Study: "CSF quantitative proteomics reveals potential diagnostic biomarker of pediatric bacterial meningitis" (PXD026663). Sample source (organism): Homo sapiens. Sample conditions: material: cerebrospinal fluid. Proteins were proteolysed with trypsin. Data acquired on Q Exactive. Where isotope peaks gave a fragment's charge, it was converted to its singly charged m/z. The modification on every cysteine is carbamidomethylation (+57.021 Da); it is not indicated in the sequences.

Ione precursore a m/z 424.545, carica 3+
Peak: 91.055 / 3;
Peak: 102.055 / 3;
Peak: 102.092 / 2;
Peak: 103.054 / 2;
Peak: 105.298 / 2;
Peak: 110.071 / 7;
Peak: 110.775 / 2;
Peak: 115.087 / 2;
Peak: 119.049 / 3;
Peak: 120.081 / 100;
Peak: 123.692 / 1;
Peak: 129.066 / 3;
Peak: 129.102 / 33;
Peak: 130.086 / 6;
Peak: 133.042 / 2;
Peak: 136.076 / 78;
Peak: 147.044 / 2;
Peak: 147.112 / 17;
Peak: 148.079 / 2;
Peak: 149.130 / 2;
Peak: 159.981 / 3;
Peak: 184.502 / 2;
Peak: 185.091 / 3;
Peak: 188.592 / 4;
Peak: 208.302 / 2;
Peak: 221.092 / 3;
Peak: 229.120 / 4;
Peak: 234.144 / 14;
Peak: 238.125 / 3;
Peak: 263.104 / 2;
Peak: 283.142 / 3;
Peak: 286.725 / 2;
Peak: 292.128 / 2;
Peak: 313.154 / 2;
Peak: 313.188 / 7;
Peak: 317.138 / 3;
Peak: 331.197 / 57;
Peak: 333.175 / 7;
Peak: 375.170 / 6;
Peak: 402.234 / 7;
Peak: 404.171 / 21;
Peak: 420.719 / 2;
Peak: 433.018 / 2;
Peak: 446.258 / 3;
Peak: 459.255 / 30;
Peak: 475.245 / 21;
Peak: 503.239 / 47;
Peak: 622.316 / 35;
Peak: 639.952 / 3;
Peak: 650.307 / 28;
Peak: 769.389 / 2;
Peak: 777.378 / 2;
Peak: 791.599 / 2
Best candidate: RCSVFYGAPSK, secure, 99%
Formula: C56H86N16O16S
Cleavages seen: 9 of 10
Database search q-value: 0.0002
Precursor neutral mass: 1270.613 Da
What each peak is: 120.081 = F immonium | 129.066 = internal GA | 129.102 = y1-H2O | 130.086 = y1-NH3 | 133.042 = C(cam) immonium | 136.076 = Y immonium | 147.112 = y1 | 185.091 = internal PS | 221.092 = internal YG | 234.144 = y2 | 292.128 = internal YGA | 313.188 = y3-H2O | 317.138 = b2 | 331.197 = y3 | 402.234 = y4 | 404.171 = b3 | 459.255 = y5 | 475.245 = a4 | 503.239 = b4 | 622.316 = y6 | 650.307 = b5 | 769.389 = y7